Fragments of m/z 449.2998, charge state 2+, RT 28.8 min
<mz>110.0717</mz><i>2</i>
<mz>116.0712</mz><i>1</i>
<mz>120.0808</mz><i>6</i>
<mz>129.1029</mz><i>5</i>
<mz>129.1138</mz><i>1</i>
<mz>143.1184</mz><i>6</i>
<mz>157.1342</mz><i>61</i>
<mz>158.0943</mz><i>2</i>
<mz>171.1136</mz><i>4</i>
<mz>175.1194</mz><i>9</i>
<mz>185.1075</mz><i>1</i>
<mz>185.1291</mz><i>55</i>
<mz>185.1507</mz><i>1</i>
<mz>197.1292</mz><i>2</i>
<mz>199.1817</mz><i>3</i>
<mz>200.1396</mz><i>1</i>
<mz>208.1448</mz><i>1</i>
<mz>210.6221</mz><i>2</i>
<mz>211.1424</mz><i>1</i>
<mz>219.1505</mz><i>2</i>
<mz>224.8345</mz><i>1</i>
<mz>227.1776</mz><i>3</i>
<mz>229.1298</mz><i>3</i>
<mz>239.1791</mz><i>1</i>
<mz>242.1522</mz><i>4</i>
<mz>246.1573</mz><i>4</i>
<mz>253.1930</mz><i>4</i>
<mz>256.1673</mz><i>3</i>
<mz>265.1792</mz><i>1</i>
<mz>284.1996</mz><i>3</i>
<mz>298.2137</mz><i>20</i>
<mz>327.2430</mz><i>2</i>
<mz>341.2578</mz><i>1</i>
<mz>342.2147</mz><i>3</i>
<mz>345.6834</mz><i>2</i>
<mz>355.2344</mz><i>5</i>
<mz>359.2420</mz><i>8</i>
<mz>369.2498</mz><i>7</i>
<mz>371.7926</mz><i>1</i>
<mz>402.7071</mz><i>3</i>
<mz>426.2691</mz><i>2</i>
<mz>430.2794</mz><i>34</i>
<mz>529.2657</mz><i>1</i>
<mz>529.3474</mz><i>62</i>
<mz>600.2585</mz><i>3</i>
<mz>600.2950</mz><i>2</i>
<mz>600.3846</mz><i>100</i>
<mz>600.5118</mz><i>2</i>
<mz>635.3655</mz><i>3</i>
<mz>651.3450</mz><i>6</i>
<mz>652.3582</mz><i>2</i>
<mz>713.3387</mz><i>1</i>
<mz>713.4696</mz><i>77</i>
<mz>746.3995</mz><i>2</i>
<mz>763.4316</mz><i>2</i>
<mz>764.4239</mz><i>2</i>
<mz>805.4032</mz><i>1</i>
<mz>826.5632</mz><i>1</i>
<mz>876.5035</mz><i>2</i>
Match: ALLAVALAR (confident)
Molecular formula: C41H76N12O10; Error: +4.8 ppm; Source protein: Iron-sulfur cluster carrier protein (SAMN02745219_02247, A0A1M6I8I4); Location: 58-66; Cleavage: one end was not made by the enzyme
Peak assignments: immonium R (129.1138), int. AV-CO (143.1184), a2 (157.1342), y1-NH3 (158.0943), int. AV (171.1136), y1 (175.1194), b2 (185.1291), int. LL-CO (199.1817), int. LL (227.1776), y2-NH3 (229.1298), int. AVA (242.1522), y2 (246.1573), int. ALA (256.1673), y5++ (265.1792), int. LAV (284.1996), b3 (298.2137), a4 (341.2578), y3-NH3 (342.2147), int. LAVA (355.2344), y3 (359.2420), b4 (369.2498), y4 (430.2794), y5 (529.3474), y6 (600.3846), y7 (713.4696)

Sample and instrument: The biological material was derived from Desulfofundulus sp. TPOSR. Recorded for this sample: strain: TPOSR (DSM 110707); genome: GCF_011393055.1; material: cells; treatment: lactate (20 mM) as electron donor; time: mid-exponential phase. Proteins were cut into peptides with trypsin. Instrument used: Orbitrap Exploris 480. Fragmentation used: HCD.